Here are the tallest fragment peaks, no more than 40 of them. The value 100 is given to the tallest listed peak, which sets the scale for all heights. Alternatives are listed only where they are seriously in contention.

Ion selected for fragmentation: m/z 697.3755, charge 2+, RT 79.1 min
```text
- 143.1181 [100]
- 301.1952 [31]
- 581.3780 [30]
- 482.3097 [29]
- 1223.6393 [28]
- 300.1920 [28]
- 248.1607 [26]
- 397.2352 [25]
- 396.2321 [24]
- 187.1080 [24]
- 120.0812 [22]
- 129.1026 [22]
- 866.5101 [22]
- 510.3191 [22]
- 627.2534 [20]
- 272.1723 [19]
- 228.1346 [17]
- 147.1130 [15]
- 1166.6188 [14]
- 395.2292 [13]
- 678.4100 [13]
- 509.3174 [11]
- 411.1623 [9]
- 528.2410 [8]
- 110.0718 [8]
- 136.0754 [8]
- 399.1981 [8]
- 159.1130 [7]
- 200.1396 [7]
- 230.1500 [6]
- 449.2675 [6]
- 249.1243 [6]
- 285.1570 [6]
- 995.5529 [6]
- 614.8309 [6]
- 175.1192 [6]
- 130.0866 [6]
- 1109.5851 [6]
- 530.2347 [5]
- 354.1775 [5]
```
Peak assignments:
m/z 175.1192: y_1
m/z 272.1723: y_2
m/z 482.3097: y_4
m/z 581.3780: y_5
m/z 866.5101: y_8
m/z 995.5529: y_9
m/z 1166.6188: y_11
m/z 1223.6393: y_12
m/z 228.1346: b_2
m/z 285.1570: b_3
m/z 399.1981: b_4
m/z 528.2410: b_5
m/z 143.1181: a_1
m/z 200.1396: a_2
Leading candidate: (cam)-IGGNEGIDVPIPR
How sure: 0.85
Lower-ranked matches: something else, 0.15
Chemical formula: C60H100N18O20 | Theoretical neutral mass: 1392.7361 Da | Precursor mass error: +0.2 ppm | Intensity explained: 44% | Cleavages seen: 9 of 12 | Source protein: Far upstream element-binding protein 1 (FUBP1, Q96AE4) | Observed mass: 1392.736 Da

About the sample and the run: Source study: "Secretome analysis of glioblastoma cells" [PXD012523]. The sample derives from Homo sapiens. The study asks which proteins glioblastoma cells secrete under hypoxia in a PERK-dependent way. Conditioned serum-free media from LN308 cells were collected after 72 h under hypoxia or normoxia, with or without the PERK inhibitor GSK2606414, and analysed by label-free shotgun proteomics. Sample details: strain: LN308 glioblastoma cell line; material: conditioned medium (secretome); medium: serum-free DMEM; extract: ethanol-precipitated proteins, tryptic digest. Digestion of the proteins employed trypsin. Mass spectrometer Q Exactive, fragmentation HCD.